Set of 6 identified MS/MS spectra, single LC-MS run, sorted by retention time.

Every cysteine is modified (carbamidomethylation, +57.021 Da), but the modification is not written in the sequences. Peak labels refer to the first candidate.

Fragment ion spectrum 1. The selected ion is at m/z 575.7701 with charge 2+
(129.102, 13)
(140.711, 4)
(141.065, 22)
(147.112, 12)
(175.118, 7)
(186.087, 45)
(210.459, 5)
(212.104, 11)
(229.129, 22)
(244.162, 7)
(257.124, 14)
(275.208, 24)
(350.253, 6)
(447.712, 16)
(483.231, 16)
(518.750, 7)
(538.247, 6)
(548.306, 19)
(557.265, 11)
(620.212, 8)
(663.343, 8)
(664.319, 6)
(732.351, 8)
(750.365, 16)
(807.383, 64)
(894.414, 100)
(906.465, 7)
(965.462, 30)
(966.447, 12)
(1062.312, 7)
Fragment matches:
- 129.102: y1-H2O
- 147.112: y1
- 186.087: b3
- 229.129: a4
- 257.124: b4
- 275.208: y2
- 447.712: y9 2+
- 483.231: y10 2+
- 518.750: y11 2+
- 538.247: y12-H2O 2+
- 548.306: y5
- 732.351: y7-H2O
- 750.365: y7
- 807.383: y8
- 894.414: y9
- 965.462: y10
Assignment: GGAASGSDSADKK
ID confidence: very strong
Also possible: n/a
Backbone bonds with an ion: 8 of 12; Species: Homo sapiens

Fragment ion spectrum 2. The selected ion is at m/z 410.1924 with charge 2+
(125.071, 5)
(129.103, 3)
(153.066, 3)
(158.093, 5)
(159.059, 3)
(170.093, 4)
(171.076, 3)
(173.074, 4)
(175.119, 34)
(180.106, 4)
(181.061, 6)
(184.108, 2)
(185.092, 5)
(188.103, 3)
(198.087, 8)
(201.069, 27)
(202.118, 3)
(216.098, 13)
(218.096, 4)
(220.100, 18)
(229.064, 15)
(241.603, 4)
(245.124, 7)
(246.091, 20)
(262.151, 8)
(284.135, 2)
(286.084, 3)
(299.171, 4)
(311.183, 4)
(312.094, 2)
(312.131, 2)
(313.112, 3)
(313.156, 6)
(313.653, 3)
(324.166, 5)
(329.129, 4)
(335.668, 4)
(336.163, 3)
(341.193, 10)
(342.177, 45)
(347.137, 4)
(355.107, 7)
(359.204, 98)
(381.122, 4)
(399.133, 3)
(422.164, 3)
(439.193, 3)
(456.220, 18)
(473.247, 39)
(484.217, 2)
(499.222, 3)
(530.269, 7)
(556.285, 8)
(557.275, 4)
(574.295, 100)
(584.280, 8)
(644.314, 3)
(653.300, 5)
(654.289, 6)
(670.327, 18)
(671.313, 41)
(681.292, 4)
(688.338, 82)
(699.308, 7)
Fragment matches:
- 158.093: y1-NH3
- 175.119: y1
- 185.092: internal-PS
- 188.103: internal-NT-CO
- 198.087: internal-NT-H2O
- 216.098: internal-NT
- 218.096: a2
- 229.064: b2-NH3
- 245.124: y2-NH3
- 246.091: b2
- 262.151: y2
- 329.129: b3-H2O
- 335.668: y6-H2O 2+
- 341.193: y3-H2O
- 342.177: y3-NH3
- 347.137: b3
- 359.204: y3
- 456.220: y4-NH3
- 473.247: y4
- 556.285: y5-H2O
- 574.295: y5
- 670.327: y6-H2O
- 671.313: y6-NH3
- 688.338: y6
Assignment: MNTNPSR
ID confidence: very strong
Also possible: n/a
Backbone bonds with an ion: 6 of 6; Species: Homo sapiens

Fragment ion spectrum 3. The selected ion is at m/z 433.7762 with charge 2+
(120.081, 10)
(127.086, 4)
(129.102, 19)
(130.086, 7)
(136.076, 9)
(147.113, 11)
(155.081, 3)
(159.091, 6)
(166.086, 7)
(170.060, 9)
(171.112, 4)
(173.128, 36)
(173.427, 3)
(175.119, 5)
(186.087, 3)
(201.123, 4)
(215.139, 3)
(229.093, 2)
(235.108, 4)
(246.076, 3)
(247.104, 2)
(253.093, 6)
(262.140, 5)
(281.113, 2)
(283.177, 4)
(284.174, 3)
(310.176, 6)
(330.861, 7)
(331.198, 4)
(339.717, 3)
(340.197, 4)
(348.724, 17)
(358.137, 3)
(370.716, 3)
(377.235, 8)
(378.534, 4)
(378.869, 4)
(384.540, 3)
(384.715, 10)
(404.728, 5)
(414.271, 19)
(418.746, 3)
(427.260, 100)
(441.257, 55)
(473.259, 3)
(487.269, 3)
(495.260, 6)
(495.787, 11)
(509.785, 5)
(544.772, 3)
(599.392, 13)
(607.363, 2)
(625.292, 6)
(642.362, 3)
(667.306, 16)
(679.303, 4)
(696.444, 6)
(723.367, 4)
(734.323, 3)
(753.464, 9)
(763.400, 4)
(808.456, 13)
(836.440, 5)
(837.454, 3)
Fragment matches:
- 129.102: y1-H2O
- 130.086: y1-NH3
- 147.113: y1
- 171.112: b2
- 348.724: y7 2+
- 377.235: y8 2+
- 414.271: y4
- 599.392: y6
- 607.363: b7
- 696.444: y7
- 753.464: y8
Assignment: LGPGKPGLK
ID confidence: very strong
Also possible: n/a
Backbone bonds with an ion: 6 of 8; Species: Homo sapiens

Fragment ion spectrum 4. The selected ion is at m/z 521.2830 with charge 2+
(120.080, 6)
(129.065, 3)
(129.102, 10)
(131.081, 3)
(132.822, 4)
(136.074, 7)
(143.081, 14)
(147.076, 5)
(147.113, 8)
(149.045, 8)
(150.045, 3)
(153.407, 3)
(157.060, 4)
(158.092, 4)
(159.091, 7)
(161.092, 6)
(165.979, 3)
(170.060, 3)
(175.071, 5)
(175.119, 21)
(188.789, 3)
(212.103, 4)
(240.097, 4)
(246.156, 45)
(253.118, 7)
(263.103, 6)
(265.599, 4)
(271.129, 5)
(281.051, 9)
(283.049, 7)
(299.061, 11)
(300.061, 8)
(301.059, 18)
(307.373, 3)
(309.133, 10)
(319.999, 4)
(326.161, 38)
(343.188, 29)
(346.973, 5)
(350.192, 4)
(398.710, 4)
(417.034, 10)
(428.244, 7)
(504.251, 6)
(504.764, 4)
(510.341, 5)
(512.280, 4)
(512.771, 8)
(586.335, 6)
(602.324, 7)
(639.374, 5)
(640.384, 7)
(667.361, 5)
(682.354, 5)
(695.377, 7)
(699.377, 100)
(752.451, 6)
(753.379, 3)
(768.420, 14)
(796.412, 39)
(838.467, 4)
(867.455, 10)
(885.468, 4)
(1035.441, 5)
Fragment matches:
- 158.092: y1-NH3
- 159.091: imm. W
- 175.119: y1
- 212.103: internal-PGG
- 246.156: y2
- 326.161: b2-NH3
- 343.188: b2
- 350.192: y7 2+
- 398.710: b7 2+
- 428.244: y8 2+
- 512.280: prec-H2O 2+
- 512.771: prec-NH3 2+
- 602.324: y6
- 639.374: a6
- 667.361: b6
- 682.354: y7-NH3
- 699.377: y7
- 768.420: a7
- 796.412: b7
- 867.455: b8
Assignment: WRPGGIEAR
ID confidence: very strong
Also possible: n/a
Backbone bonds with an ion: 6 of 8; Species: Homo sapiens

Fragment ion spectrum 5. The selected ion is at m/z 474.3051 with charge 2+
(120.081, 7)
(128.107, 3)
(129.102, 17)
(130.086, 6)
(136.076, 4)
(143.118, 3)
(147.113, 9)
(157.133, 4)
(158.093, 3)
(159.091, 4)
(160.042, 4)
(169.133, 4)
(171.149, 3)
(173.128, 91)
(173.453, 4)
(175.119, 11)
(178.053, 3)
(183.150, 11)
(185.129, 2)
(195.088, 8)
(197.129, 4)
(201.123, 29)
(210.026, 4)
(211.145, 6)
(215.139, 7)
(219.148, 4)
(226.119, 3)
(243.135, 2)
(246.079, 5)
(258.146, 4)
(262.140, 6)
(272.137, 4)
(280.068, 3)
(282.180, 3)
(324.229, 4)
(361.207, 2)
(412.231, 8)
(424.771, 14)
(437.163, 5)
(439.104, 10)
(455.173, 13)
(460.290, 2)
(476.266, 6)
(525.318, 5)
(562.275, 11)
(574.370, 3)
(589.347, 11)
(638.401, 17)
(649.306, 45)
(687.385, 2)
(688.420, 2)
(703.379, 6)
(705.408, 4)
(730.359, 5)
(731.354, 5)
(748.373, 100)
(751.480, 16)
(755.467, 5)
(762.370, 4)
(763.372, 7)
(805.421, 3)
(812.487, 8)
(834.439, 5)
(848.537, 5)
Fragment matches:
- 129.102: y1-H2O
- 130.086: y1-NH3
- 147.113: y1
- 169.133: a2
- 197.129: b2
- 258.146: y2-NH3
- 412.231: y3
- 424.771: y7 2+
- 525.318: y4
- 638.401: y5
- 751.480: y6
- 848.537: y7
Assignment: VPLLLHQK
ID confidence: strong
Also possible: n/a
Backbone bonds with an ion: 6 of 7; Species: Homo sapiens

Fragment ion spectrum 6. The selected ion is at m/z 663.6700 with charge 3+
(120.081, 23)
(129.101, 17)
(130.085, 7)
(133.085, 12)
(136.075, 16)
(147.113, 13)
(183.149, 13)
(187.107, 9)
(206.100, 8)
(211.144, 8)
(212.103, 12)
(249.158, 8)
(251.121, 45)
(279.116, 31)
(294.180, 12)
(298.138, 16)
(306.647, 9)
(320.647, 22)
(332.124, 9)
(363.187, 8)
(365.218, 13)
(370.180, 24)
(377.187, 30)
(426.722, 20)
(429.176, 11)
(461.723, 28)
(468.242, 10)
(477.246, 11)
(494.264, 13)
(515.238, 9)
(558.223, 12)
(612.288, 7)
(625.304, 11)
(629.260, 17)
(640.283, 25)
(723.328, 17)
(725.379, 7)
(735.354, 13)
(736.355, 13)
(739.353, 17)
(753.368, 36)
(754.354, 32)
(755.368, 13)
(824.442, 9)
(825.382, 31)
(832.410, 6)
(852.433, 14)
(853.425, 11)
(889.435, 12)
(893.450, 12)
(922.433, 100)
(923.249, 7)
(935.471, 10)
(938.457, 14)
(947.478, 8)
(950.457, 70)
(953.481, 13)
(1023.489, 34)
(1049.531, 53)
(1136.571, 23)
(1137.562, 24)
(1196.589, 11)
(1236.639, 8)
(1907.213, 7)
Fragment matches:
- 120.081: imm. F
- 129.101: y1-H2O
- 130.085: y1-NH3
- 147.113: y1
- 183.149: a2
- 211.144: b2
- 212.103: internal-PN
- 294.180: y2
- 298.138: internal-PAE
- 365.218: y3
- 377.187: b7 2+
- 426.722: b8 2+
- 461.723: y8 2+
- 494.264: y4
- 558.223: internal-PAEME
- 625.304: y5
- 629.260: internal-PAEMEA
- 640.283: internal-PNFGSH
- 735.354: b7-H2O
- 736.355: b7-NH3
- 739.353: b14-NH3 2+
- 753.368: b7
- 754.354: y6
- 824.442: a8
- 825.382: y7
- 832.410: y15 2+
- 852.433: b8
- 889.435: y16 2+
- 922.433: y8
- 1023.489: y9
- 1049.531: b10-NH3
- 1136.571: y10
Assignment: LPNFGSHVLTPAEMEAFK selected as M+1
ID confidence: strong
Also possible: n/a
Backbone bonds with an ion: 13 of 17

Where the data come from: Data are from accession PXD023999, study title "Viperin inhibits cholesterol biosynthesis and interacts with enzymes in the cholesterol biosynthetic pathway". The sample was taken from Homo sapiens. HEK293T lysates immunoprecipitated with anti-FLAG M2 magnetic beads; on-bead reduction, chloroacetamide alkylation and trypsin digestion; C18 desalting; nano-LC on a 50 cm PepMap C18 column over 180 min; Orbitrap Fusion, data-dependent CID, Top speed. Sample conditions: strain: HEK293T; material: cells; genotype: 3x-FLAG empty vector; treatment: anti-FLAG pull-down; extract: anti-FLAG immunoprecipitation. Proteins were digested with trypsin. Measured on Orbitrap Fusion (HCD).